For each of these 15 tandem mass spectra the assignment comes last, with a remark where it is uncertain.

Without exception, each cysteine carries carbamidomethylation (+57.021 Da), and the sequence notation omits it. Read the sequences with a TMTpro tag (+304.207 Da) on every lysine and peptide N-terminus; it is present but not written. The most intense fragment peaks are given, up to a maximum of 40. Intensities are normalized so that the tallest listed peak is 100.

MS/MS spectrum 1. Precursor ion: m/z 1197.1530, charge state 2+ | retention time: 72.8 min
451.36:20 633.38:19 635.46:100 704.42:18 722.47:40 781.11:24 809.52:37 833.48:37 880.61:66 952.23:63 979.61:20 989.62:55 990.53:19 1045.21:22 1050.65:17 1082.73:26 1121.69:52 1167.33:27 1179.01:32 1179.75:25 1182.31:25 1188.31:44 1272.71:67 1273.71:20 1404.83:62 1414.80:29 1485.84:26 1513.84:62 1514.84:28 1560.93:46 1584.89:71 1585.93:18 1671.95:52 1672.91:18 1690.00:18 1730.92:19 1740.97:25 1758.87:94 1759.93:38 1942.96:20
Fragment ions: 451.36: y1 +K; 635.46: y3 +PS; 722.47: y4 +S; 809.52: y5 +S; 880.61: y6 +A; 979.61: y7 +V; 1050.65: y8 +A; 1121.69: y9 +A; 1404.83: y12 +PGE; 1560.93: y13 +R; 781.11: y13^2; 1690.00: y14 +E; 952.23: y17^2 +AAA; 633.38: b4; 704.42: b5 +A; 833.48: b6 +E; 989.62: b7 +R; 1272.71: b10 +PGE; 1414.80: b12 +AA; 1513.84: b13 +V; 1584.89: b14 +A; 1671.95: b15 +S; 1758.87: b16 +S; 1942.96: b18 +PS; 1740.97: b16-H2O; 1485.84: a13; 1730.92: a16; 1188.31: precursor-H2O^2; 990.53: b7 iso1; 1273.71: b10 iso1; 1514.84: b13 iso1; 1585.93: b14 iso1; 1759.93: b16 iso1
Putative peptide: GEAAAERPGEAAVASSPSK (near certain)

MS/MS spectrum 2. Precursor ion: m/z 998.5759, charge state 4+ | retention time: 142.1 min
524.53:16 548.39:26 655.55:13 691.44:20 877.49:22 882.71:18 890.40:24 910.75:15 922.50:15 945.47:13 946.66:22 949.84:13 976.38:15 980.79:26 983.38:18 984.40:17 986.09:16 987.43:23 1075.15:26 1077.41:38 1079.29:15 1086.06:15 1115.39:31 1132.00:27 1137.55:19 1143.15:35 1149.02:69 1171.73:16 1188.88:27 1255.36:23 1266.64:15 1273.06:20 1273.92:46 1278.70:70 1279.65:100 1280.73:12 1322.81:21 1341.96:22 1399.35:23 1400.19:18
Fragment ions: 548.39: y2 +PK; 655.55: y6^2; 1075.15: y10^2; 1188.88: y12^2 +NI; 1273.92: y14^2 +GL; 691.44: b4; 877.49: b5 +W; 922.50: b15^2; 1341.96: b19^2; 1399.35: b20^2 +D; 1077.41: b21^3 +K; 1115.39: b22^3 +L; 1149.02: b23^3 +T
Putative peptide: GTDLWLGVDALGLNIYEKDDKLTPK (near certain)

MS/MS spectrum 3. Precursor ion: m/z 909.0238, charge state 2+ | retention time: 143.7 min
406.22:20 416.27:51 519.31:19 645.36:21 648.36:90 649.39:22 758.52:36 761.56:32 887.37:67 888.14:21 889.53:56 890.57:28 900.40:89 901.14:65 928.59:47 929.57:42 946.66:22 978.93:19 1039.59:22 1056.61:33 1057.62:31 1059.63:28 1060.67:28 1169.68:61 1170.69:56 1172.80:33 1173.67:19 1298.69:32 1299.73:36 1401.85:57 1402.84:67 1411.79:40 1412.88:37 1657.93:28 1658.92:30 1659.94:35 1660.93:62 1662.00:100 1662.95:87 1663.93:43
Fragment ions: 416.27: y3 +LQR; 645.36: y5 +ND; 758.52: y6 +I; 928.59: y8 +GL; 1056.61: y9 +Q; 1169.68: y10 +L; 1298.69: y11 +E; 1411.79: y12 +L; 406.22: b1 +T; 519.31: b2 +L; 648.36: b3 +E; 761.56: b4 +L; 889.53: b5 +Q; 946.66: b6 +G; 1059.63: b7 +L; 1172.80: b8 +I; 1401.85: b10 +ND; 1039.59: y9-NH3; 900.40: precursor-H2O^2; 649.39: b3 iso1; 890.57: b5 iso1; 1170.69: y10 iso1; 1173.67: b8 iso1; 1412.88: y12 iso1
Putative peptide: TLELQGLINDLQR (near certain)

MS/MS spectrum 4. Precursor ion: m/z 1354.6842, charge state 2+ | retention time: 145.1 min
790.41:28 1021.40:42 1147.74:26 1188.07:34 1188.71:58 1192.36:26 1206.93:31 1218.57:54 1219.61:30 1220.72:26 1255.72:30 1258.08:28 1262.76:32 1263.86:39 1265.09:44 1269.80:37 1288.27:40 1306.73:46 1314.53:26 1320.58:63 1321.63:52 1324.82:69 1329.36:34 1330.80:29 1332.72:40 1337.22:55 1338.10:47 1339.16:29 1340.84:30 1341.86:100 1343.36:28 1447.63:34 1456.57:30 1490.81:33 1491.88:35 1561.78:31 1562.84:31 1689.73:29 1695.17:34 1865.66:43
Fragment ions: 790.41: y6; 1218.57: y10; 1561.78: y13 +DLD; 1147.74: b8; 1262.76: b9 +D; 1490.81: b11 +LD; 1219.61: y10 iso1; 1491.88: b11 iso1; 1562.84: y13 iso1
Putative peptide: TPLVAVFDDLDIEADEEDELR (toss-up)

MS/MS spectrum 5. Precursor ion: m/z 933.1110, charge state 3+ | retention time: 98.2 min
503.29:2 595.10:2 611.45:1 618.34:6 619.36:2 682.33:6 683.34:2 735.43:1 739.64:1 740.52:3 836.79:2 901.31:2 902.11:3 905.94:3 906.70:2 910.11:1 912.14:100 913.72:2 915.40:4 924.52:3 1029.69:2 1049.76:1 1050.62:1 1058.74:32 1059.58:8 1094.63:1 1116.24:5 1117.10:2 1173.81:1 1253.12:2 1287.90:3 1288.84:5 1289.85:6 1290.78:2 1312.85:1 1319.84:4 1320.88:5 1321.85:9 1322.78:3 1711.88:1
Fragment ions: 740.52: y3 +ECK; 595.10: y6^2 +RYE; 1058.74: y14^2; 1116.24: y15^2 +D; 682.33: b3 +M(ox)DD; 683.34: b3 iso1
Putative peptide: M(ox)DDPTVNWSNERYEECK (very likely)

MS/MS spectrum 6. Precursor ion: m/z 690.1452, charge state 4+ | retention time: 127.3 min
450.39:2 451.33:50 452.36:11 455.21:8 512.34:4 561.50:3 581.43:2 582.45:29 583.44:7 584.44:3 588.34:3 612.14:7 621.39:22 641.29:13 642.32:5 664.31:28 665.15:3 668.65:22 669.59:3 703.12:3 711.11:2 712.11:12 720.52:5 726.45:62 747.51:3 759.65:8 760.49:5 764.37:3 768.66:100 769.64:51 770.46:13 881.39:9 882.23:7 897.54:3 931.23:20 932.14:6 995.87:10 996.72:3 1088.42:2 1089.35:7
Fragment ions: 451.33: y1 +K; 582.45: y2 +M; 897.54: y5 +EGE; 612.14: y8^2 +PEV; 561.50: b5^2; 881.39: b11^2; 931.23: b12^2 +V; 995.87: b13^2 +E; 759.65: b9-H2O^2; 668.65: y9^2 or b7^2; 712.11: y10^2 or b8^2; 768.66: b9^2 or y4; 452.36: y1 iso1; 583.44: y2 iso1
Putative peptide: LKGDVDVSLPEVEGEMK (near certain)

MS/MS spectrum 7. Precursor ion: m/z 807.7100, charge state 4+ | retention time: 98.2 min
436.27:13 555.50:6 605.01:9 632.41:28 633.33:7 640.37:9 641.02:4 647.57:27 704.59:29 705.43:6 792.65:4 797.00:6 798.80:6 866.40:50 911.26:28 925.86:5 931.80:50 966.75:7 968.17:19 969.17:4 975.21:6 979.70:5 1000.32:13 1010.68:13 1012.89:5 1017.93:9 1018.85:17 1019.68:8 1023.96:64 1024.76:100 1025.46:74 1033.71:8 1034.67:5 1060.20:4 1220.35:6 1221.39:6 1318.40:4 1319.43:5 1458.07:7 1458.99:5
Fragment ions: 632.41: y6; 647.57: y9^2 +NKD; 911.26: y14^2; 975.21: y15^2 +Q; 1010.68: y16^2 +A; 1060.20: y17^2 +V; 931.80: y21^3; 436.27: b1 +M; 555.50: b5^2; 605.01: b6^2 +V; 640.37: b7^2 +A; 704.59: b8^2 +Q; 968.17: b13^2; 1024.76: b14^2 +N; 866.40: b16^3 +KD; 1018.85: b21^3; 1318.40: b17-H2O^2; 633.33: y6 iso1
Putative peptide: MPSGKVAQPTITDNKDGTVTVR (very likely)

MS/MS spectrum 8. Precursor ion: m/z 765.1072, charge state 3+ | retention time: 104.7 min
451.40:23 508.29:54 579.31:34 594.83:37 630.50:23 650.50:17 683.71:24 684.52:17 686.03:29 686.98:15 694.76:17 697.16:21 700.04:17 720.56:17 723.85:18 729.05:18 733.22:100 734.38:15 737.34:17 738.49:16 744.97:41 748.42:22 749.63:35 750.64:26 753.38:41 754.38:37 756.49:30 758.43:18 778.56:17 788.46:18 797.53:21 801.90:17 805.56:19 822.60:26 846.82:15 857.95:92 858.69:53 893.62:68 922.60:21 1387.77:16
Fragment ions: 451.40: y1 +K; 508.29: y2 +G; 579.31: y3 +A; 650.50: y4 +A; 778.56: y5 +Q; 594.83: b9^2; 630.50: b10^2 +A; 1387.77: b11 +Q; 694.76: b11^2; 758.43: b12^2 +Q; 822.60: b13^2 +Q; 857.95: b14^2 +A; 893.62: b15^2 +A; 749.63: b12-H2O^2
Putative peptide: QSAQLTALAAQQQAAGK (very likely)

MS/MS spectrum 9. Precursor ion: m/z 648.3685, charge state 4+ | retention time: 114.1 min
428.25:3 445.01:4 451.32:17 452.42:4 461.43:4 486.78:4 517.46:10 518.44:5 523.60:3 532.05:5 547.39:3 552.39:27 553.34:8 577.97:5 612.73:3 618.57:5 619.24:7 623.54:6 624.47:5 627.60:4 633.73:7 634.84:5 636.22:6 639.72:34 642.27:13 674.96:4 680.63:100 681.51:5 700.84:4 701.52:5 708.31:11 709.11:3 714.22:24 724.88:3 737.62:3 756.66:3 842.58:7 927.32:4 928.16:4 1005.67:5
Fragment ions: 451.32: y1 +K; 552.39: y2 +T; 623.54: y3 +A; 737.62: y4 +N; 517.46: b2 +LV; 842.58: b5 +PLD; 1005.67: b6 +Y; 452.42: y1 iso1; 518.44: b2 iso1; 553.34: y2 iso1
Putative peptide: LVPLDYGEDDKNATK (near certain)

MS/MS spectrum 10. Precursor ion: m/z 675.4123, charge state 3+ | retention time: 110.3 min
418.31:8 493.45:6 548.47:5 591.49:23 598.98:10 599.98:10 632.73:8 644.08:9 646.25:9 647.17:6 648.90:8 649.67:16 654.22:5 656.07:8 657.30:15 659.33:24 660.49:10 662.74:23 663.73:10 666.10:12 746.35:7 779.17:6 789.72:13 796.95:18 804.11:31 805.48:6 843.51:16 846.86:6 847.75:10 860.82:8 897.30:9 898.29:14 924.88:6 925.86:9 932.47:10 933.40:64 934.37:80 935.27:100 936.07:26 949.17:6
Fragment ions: 746.35: y8; 843.51: y9 +P; 804.11: y13^2; 418.31: b1 +I; 591.49: b5^2; 789.72: b9^2; 846.86: b11^2 +GG; 897.30: b12^2 +T; 925.86: b13^2 +G
Putative peptide: ILMSKPVLSGGTGR (very likely)

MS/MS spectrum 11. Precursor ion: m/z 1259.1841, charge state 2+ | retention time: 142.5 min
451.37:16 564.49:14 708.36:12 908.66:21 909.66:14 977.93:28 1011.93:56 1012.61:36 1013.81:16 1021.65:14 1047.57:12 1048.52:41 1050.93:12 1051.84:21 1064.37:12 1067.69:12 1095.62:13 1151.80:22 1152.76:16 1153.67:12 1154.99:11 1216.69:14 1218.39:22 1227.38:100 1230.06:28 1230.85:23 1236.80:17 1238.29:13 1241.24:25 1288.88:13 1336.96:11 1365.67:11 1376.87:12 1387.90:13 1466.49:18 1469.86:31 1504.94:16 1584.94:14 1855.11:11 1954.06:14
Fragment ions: 451.37: y1 +K; 1021.65: b6; 1376.87: b9 +IEL; 1504.94: b10 +Q; 908.66: y5-H2O; 1236.80: y8-H2O
Putative peptide: TMQNLEIELQSQLSM(ox)K (likely)

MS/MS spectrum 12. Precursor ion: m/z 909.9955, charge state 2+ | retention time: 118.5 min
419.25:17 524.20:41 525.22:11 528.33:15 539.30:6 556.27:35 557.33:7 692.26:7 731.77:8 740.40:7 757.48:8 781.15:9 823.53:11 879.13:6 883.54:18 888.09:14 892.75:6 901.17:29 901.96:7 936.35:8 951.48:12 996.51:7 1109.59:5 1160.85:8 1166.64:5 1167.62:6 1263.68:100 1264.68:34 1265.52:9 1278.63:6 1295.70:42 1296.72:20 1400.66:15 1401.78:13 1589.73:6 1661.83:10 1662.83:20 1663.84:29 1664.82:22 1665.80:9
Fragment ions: 524.20: y4; 883.54: y7 +LMD; 996.51: y8 +L; 1109.59: y9 +L; 1166.64: y10 +G; 1263.68: y11 +P; 1400.66: y12 +H; 419.25: b1 +N; 556.27: b2 +H; 823.53: b5 +PGL; 936.35: b6 +L; 1295.70: b9 +LMD; 539.30: b2-NH3; 692.26: b4-H2O; 1278.63: b9-NH3; 740.40: b11-H2O^2; 528.33: a2; 901.17: precursor-H2O^2; 525.22: y4 iso1; 557.33: b2 iso1; 1264.68: y11 iso1; 1296.72: b9 iso1; 1401.78: y12 iso1
Putative peptide: NHPGLLLMDTTFR (near certain)

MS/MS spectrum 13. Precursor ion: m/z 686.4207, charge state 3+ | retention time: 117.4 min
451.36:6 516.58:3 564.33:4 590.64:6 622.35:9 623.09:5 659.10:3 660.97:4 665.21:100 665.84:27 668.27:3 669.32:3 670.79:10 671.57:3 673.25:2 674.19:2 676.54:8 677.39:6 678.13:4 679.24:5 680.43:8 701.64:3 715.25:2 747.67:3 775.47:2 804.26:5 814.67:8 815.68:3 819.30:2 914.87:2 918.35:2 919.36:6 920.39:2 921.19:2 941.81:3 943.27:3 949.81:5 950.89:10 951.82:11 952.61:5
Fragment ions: 451.36: y1 +K; 564.33: y2 +L; 701.64: y3 +H; 814.67: y4 +L; 622.35: b5^2; 747.67: b7^2 +LH; 670.79: b6-NH3^2; 815.68: y4 iso1
Putative peptide: FKM(ox)PDLHLK (near certain)

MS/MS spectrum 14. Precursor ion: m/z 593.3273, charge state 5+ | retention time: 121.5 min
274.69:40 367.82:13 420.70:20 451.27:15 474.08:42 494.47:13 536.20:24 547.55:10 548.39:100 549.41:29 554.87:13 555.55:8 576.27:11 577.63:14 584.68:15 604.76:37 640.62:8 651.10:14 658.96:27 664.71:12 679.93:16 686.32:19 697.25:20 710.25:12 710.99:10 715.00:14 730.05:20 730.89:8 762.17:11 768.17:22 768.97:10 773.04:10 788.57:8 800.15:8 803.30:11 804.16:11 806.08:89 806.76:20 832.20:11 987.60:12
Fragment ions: 451.27: y1 +K; 548.39: y2 +P; 274.69: y2^2; 651.10: y9^2; 686.32: b3 +FSM(ox); 832.20: b10^2; 987.60: b6 or b13^2; 549.41: y2 iso1
Putative peptide: FSM(ox)PGFKGEGPDVDVNLPK (very likely)

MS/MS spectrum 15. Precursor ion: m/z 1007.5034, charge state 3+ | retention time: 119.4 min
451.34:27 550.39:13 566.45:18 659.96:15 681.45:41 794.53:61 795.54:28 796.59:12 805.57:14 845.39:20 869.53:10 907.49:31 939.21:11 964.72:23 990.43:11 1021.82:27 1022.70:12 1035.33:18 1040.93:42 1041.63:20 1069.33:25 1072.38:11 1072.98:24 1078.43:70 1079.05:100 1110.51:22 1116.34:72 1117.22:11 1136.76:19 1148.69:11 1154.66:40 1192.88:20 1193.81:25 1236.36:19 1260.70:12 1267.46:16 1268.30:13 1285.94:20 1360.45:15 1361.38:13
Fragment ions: 451.34: y1 +K; 550.39: y2 +V; 869.53: y5 +DGF; 805.57: b8; 990.43: b11 +GGA; 1260.70: b15; 681.45: b16^2 +T; 939.21: b20^2; 1040.93: b22^2 +GF; 1236.36: b26^2; 1285.94: b27^2 +V
Putative peptide: GGGSGGGAGGAGGGVTEEQEGFADGFVK (very likely)

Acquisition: Organism: Homo sapiens. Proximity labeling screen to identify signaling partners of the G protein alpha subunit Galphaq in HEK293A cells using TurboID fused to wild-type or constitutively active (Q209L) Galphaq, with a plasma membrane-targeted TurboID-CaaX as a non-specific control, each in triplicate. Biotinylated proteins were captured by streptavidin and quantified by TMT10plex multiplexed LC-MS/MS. Experimental condition: strain: HEK293A; material: cells; extract: streptavidin pulldown of biotinylated proteins; multiplexed conditions: Galphaq(Q209L)-TurboID, Galphaq(wild type)-TurboID, TurboID-CaaX control. Proteolysis: trypsin. Tandem mass spectra were obtained on Orbitrap Fusion by means of CID fragmentation. MS2 resolution: low (0.5 m/z tolerance).